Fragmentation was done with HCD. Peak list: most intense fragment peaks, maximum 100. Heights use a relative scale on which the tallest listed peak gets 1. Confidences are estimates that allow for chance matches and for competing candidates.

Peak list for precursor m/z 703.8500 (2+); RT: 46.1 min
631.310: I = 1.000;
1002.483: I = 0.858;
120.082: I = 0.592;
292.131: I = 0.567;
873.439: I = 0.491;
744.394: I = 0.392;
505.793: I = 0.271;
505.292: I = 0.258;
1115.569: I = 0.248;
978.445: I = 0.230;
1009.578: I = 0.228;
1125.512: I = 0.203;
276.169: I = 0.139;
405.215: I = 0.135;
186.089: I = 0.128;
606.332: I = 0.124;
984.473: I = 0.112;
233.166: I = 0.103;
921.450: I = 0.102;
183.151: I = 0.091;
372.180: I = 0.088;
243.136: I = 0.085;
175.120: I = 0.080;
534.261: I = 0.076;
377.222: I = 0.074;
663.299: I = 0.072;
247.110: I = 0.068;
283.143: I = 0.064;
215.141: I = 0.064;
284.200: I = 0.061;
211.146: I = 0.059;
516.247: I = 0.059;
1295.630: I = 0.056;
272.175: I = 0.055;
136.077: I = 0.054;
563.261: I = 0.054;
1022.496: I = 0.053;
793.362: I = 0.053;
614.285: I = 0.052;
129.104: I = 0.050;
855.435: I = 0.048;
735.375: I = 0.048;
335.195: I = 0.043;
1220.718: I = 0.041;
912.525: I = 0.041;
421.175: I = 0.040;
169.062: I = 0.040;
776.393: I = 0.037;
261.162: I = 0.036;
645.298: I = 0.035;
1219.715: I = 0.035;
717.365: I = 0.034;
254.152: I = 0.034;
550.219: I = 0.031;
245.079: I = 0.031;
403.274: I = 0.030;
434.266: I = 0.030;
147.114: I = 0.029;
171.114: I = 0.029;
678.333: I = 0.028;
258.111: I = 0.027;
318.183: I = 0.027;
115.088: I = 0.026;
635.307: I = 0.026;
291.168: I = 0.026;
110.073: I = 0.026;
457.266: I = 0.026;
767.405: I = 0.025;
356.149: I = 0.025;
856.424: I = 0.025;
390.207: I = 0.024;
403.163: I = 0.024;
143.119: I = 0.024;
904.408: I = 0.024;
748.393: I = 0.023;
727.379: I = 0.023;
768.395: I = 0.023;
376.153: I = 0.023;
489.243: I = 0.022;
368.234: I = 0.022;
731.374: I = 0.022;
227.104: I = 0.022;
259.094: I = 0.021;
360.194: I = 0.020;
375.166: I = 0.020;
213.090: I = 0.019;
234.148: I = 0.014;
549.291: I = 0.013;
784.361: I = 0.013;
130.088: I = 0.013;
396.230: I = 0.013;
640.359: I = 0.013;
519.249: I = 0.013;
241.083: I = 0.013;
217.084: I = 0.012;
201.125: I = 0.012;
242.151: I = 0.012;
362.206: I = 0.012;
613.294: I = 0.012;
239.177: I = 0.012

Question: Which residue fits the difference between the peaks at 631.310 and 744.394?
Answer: They sit 113.084 apart, and that matches leucine or isoleucine (L/I) (residue mass 113.084).

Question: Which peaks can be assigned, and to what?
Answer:
175.120: y1
276.169: y2
631.310: y5
744.394: y6
1115.569: y9
292.131: b3
405.215: b4
534.261: b5
663.299: b6
776.393: b7
873.439: b8
1002.483: b9
613.294: y5-H2O
614.285: y5-NH3
516.247: b5-H2O
645.298: b6-H2O
855.435: b8-H2O
984.473: b9-H2O
377.222: a4
635.307: a6
748.393: a7
183.151: internal-LP-CO
211.146: internal-LP
215.141: internal-IE-CO
227.104: internal-PE
233.166: internal-FI-CO
241.083: internal-EE-H2O
243.136: internal-IE
259.094: internal-EE
261.162: internal-FI
318.183: internal-GFI
356.149: internal-PEE
372.180: internal-IEE
390.207: internal-FIE
519.249: internal-FIEE
120.082: immonium F

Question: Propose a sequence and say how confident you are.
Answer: SGFIEELPEETR [0.99]

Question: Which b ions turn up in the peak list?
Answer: b3, b4, b5, b6, b7, b8 and b9.

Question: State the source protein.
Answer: E3 ubiquitin-protein ligase RNF126 (RNF126, Q9BV68), residues 34 to 45.

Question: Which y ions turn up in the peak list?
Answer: y1, y2, y5, y6 and y9.